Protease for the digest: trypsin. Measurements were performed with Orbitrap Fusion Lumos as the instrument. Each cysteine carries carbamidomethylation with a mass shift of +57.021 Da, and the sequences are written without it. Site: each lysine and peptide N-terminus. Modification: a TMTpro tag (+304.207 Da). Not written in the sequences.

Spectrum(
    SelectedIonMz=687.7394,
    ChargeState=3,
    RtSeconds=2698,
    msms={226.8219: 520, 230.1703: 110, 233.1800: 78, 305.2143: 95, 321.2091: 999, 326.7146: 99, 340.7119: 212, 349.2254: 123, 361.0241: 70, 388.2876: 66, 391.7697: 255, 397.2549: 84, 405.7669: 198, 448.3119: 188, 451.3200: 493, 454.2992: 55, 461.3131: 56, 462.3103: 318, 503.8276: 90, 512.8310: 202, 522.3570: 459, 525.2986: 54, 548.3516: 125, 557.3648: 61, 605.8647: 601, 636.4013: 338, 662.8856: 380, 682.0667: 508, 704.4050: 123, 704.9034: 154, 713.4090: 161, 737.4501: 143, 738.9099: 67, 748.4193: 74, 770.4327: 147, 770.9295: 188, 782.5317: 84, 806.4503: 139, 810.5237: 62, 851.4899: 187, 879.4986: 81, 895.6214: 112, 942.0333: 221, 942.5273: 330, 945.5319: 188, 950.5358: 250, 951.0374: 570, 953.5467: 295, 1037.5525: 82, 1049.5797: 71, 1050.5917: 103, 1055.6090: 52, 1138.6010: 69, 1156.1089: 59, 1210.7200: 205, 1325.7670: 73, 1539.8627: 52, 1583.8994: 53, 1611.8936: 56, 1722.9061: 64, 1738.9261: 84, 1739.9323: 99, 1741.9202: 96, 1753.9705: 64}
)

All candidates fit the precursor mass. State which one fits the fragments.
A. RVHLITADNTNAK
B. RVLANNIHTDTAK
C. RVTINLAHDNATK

A (RVHLITADNTNAK). Matched b and y ions stand at 20 for A, 5 for B and 4 for C.

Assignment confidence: 0.99
Peak identities: intact tag 305.2143 | b3-NH3++ 340.7119 | b3++ 349.2254 | b4-NH3++ 397.2549 | b4++ 405.7669 | y1 451.3200 | b1 461.3131 | b5++ 462.3103 | b6-H2O++ 503.8276 | b6++ 512.8310 | y2 522.3570 | b7++ 548.3516 | b8++ 605.8647 | y3 636.4013 | b9++ 662.8856 | p-NH3+++ 682.0667 | b10-H2O++ 704.4050 | b10-NH3++ 704.9034 | b10++ 713.4090 | y4 737.4501 | b11++ 770.4327 | b11++ iso1 770.9295 | a4 782.5317 | b4 810.5237 | y5 851.4899 | y7 1037.5525 | y8 1138.6010 | b8 1210.7200 | b11 1539.8627